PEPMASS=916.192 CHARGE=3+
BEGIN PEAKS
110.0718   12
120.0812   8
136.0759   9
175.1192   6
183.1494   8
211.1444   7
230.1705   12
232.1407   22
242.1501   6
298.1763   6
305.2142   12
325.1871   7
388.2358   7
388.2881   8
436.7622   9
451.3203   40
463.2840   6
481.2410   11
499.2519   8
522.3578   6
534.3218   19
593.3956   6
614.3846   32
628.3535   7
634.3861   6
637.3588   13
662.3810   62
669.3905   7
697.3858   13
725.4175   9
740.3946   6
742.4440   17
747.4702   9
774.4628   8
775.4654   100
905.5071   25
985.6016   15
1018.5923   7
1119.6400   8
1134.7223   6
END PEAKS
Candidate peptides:
* [TMTpro]-SAAQLPLSNSLQLTLYQYK[TMTpro] | confident
Modified residues: a TMTpro tag on the N-terminus and a TMTpro tag on K19
Chemical formula: C113[13C]14H206N26[15N]4O36
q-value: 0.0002
Source protein: Prostaglandin E synthase 2 (Ptges2, Q8BWM0)
Neutral mass: 2745.554 Da
Stretches of unproven order: S1-A2, P6-L7, S8-L13
Fragment ions: immonium Y (136.0759) | int. LP-CO (183.1494) | int. LP (211.1444) | int. QL (242.1501) | int. PLS (298.1763) | intact tag (305.2142) | y1 (451.3203) | b2 (463.2840) | int. PLSNS (499.2519) | b3 (534.3218) | y2 (614.3846) | a4 (634.3861) | b4 (662.3810) | y3-NH3 (725.4175) | y3 (742.4440) | a5 (747.4702) | b5 (775.4654) | y4 (905.5071) | b7 (985.6016) | y5 (1018.5923) | y6 (1119.6400)

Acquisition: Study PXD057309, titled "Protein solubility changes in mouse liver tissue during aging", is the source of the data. Taxonomy: Mus musculus. Sample details: run type: fraction series; material: liver; fraction: 15. Protein digestion was performed with trypsin. Instrument: Orbitrap Exploris 480; fragmentation: HCD.